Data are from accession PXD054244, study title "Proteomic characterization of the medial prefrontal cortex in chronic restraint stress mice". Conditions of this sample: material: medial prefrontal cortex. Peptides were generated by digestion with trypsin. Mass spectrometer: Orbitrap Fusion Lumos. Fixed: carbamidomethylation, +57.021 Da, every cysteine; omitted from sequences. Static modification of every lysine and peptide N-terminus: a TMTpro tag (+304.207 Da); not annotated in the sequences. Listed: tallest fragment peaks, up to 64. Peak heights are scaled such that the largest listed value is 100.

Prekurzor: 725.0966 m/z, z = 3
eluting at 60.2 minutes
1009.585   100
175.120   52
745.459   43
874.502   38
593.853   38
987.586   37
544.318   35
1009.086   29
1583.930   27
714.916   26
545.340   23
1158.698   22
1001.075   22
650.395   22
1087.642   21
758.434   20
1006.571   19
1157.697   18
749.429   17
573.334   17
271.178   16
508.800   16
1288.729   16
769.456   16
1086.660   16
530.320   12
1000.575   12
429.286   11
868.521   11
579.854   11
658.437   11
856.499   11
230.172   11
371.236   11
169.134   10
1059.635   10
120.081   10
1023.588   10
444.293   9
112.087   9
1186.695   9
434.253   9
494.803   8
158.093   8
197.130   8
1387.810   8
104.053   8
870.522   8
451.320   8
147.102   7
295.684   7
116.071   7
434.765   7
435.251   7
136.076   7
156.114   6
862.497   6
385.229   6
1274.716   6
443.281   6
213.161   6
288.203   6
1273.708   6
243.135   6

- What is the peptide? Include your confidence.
  ERPVVMAVLESLTGVLR
How sure: 0.99

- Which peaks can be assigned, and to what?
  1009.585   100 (?)
175.120   52 (y1)
745.459   43 (y7)
874.502   38 (y8)
593.853   38 (b8 2+)
987.586   37 (y9)
544.318   35 (b7 2+)
1009.086   29 (?)
1583.930   27 (y15)
714.916   26 (b10 2+)
545.340   23 (y5)
1158.698   22 (a8)
1001.075   22 (?)
650.395   22 (b9 2+)
1087.642   21 (b7)
758.434   20 (b11 2+)
1006.571   19 (?)
1157.697   18 (y11)
749.429   17 (b11-H2O 2+)
573.334   17 (b2-NH3)
271.178   16 (y2-NH3)
508.800   16 (b6 2+)
1288.729   16 (y12)
769.456   16 (b4-NH3)
1086.660   16 (y10)
530.320   12 (?)
1000.575   12 (?)
429.286   11 (?)
868.521   11 (b5-NH3)
579.854   11 (?)
658.437   11 (y6)
856.499   11 (y8-H2O)
230.172   11 (?)
371.236   11 (?)
169.134   10 (internal-PV-CO)
1059.635   10 (a7)
120.081   10 (?)
1023.588   10 (?)
444.293   9 (y4)
112.087   9 (imm(R-NH3))
1186.695   9 (b8)
434.253   9 (b1)
494.803   8 (?)
158.093   8 (y1-NH3)
197.130   8 (internal-PV)
1387.810   8 (y13)
104.053   8 (imm(M))
870.522   8 (y16 2+)
451.320   8 (?)
147.102   7 (?)
295.684   7 (b2 2+)
116.071   7 (?)
434.765   7 (b5-NH3 2+)
435.251   7 (?)
136.076   7 (?)
156.114   6 (?)
862.497   6 (?)
385.229   6 (b4-NH3 2+)
1274.716   6 (?)
443.281   6 (b5 2+)
213.161   6 (internal-VL)
288.203   6 (y2)
1273.708   6 (?)
243.135   6 (internal-LE)

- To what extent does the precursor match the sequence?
  Theory gives m/z 725.0948; the error is then +2.5 ppm.

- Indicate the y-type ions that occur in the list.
  y1, y2, y4, y5, y6, y7, y8, y9, y10, y11, y12, y13, y15 and y16.

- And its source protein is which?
  Importin-4 (Ipo4, Q8VI75), residues 766 to 782.